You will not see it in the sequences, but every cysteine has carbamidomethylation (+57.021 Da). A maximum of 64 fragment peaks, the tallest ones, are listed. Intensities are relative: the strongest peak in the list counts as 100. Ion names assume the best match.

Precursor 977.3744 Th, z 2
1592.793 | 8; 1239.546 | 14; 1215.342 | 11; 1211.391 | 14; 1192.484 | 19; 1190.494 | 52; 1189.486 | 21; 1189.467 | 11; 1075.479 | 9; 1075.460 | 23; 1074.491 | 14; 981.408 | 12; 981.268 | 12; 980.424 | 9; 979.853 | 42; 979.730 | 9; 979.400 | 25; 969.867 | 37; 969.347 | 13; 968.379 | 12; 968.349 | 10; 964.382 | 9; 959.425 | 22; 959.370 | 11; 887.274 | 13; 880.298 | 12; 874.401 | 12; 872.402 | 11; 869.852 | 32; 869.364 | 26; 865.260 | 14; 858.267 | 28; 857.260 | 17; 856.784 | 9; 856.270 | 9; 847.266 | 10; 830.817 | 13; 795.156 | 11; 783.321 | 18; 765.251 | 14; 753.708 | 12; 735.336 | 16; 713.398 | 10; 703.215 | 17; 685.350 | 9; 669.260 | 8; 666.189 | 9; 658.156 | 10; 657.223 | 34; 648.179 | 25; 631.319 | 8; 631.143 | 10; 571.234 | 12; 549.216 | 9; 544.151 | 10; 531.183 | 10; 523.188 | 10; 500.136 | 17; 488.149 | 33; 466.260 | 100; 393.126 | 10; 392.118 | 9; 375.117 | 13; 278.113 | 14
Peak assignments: y4+ 466.26, y7+ 872.40, y8+ 959.43, y10+ 1189.49, b4+ 392.12, b6+ 666.19, b7+ 765.25, b5-H2O+ 488.15, b6-H2O+ 648.18
Likeliest peptide: GCSSNCVDDSQDYYVGK
P(correct): 0.90
Modifications: only the fixed ones | Chemical formula: C78H116N22O33S2 | Bond coverage: 6 of 16 | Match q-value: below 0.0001 | Order taken from the database: G1-S4, N5-C6, Q11-Y13, Y14-K17

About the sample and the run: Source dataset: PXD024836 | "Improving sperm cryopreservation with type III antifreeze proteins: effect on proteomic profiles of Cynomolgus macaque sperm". Sample conditions: organism: Macaca fascicularis; material: sperm. Protease used: trypsin. Acquisition instrument: timsTOF Pro.